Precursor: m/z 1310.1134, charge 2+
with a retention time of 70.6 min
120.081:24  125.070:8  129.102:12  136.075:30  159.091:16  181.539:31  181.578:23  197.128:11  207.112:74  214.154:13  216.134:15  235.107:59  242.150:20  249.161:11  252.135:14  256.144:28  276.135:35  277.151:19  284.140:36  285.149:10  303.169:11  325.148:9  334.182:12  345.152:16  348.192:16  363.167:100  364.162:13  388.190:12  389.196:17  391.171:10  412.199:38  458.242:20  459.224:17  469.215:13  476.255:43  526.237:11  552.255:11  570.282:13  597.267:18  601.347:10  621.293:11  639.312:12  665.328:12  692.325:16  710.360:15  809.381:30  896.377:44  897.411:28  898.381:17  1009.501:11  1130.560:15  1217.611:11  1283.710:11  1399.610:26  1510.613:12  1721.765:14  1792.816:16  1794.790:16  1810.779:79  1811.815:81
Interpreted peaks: 120.081 (Imm-F), 136.075 (Imm-Y), 159.091 (Imm-W), 197.128 (internal-VP), 207.112 (a2), 214.154 (internal-QI-CO), 216.134 (internal-SK), 235.107 (b2), 242.150 (internal-QI), 256.144 (internal-PW-CO), 276.135 (internal-FQ), 284.140 (internal-PW), 345.152 (b3-H2O), 348.192 (internal-IYA), 363.167 (b3), 412.199 (internal-PWQ), 458.242 (b4-H2O), 459.224 (b4-NH3), 469.215 (internal-PWQG), 476.255 (b4), 621.293 (b5-H2O), 639.312 (b5), 710.360 (b6), 896.377 (y8), 897.411 (y16-NH3^2), 1399.610 (y13), 1792.816 (y16-H2O), 1810.779 (y16)
Suggested sequence: SFQIYAVPWQGTMTLSKSTC[+57.0215]QDA (fairly confident, 90%)
Modifications: carbamidomethylation on C20
Theoretical neutral mass: 2618.2145 Da
Precursor error: -0.9 ppm
Explained intensity: 62%
Protein match: Cystatin-C (CST3, P01034)
Precursor neutral mass: 2618.212 Da

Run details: The sample was taken from Homo sapiens. Sample details: material: tear fluid; extract: endogenous peptides (10 kDa filtrate). Enzyme field: none; sample not digested. Spectra were recorded on Orbitrap Eclipse using HCD fragmentation.